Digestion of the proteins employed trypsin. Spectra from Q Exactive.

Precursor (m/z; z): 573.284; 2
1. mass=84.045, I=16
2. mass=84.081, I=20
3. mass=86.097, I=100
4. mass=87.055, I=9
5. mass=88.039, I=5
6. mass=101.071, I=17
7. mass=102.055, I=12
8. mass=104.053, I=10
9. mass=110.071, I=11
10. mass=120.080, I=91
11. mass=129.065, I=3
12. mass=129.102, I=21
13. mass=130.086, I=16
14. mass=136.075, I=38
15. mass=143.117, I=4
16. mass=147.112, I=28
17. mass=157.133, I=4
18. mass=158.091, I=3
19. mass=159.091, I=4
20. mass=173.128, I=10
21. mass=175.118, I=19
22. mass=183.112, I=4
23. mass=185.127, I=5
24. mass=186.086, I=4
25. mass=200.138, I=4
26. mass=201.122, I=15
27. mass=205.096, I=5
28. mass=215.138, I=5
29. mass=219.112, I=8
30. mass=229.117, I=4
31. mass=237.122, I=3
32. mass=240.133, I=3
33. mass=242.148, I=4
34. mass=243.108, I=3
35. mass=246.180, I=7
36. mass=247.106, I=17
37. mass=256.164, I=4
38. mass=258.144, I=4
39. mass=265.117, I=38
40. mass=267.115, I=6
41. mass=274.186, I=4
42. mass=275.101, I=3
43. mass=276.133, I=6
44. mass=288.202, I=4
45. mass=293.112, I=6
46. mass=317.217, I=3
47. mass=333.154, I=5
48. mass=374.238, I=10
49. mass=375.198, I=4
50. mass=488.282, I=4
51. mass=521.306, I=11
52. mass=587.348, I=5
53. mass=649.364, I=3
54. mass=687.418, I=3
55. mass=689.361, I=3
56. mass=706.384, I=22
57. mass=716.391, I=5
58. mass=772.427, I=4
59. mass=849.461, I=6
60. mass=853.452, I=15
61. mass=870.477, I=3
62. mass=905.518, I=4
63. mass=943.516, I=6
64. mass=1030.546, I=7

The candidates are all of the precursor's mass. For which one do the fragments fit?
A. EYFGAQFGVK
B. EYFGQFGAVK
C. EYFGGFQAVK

Answer: B

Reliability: almost certain, 99%
Peak labels:
| m/z | ion |
|---|---|
| 147.112 | y1 |
| 246.180 | y2 |
| 317.217 | y3 |
| 374.238 | y4 |
| 521.306 | y5 |
| 649.364 | y6 |
| 706.384 | y7 |
| 853.452 | y8 |
| 293.112 | b2 |
| 129.102 | y1-H2O |
| 130.086 | y1-NH3 |
| 689.361 | y7-NH3 |
| 275.101 | b2-H2O |
| 102.055 | a1 |
| 265.117 | a2 |
| 129.065 | int. GA |
| 158.091 | int. GQ-CO |
| 186.086 | int. GQ |
| 205.096 | int. FG |
| 276.133 | int. QF |
| 333.154 | int. FGQ |
| 375.198 | int. FGAV |
| 84.045 | immonium E-H2O |
| 84.081 | immonium K-NH3 |
| 101.071 | immonium Q |
| 120.080 | immonium F |
| 136.075 | immonium Y |